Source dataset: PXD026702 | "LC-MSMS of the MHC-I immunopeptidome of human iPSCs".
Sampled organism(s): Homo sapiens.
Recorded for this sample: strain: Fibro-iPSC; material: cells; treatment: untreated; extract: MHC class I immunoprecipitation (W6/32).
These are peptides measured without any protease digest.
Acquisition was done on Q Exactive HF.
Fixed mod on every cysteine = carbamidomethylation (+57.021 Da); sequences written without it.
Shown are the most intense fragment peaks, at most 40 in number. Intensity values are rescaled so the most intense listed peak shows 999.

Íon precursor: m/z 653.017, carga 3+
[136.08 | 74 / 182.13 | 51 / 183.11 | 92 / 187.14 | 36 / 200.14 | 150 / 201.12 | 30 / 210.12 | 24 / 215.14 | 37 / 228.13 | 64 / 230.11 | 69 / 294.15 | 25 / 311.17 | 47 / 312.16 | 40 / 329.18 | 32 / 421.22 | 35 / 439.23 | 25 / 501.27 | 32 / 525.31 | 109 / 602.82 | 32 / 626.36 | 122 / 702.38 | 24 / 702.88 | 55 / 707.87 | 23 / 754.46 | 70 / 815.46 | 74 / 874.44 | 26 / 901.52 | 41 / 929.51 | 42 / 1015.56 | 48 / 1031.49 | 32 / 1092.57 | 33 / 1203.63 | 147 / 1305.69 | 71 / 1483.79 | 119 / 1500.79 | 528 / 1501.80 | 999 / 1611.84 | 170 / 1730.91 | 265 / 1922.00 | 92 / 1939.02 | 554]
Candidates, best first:
1. QVTQPTVGMNFKTPRGPV, 0.99
Modifications: none
Elemental formula: C86H141N25O25S
Calculated mass: 1956.0251 Da
Explained intensity: 41%
Backbone bonds with an ion: 11 of 17
Protein: Small ribosomal subunit protein eS17 (RPS17, P08708)
Species: Homo sapiens
Order not fixed by the main ion series: Q1-V2, T6-V7, G8-M9, P14-G16, P17-V18
Peaks accounted for: y14 = 1500.79, y15-NH3 = 1611.84, a2 = 200.14, y11 = 1203.63, y6 = 626.36, y5 = 525.31, int. VT-H2O = 183.11, y7 = 754.46, int. TQ = 230.11, b2 = 228.13, y9 = 1015.56, b3-H2O = 311.17, y8 = 901.52, b3-NH3 = 312.16, y2 = 215.14, b3 = 329.18, int. VT = 201.12, b4-H2O = 439.23, b2-H2O = 210.12, y13 2+ = 702.38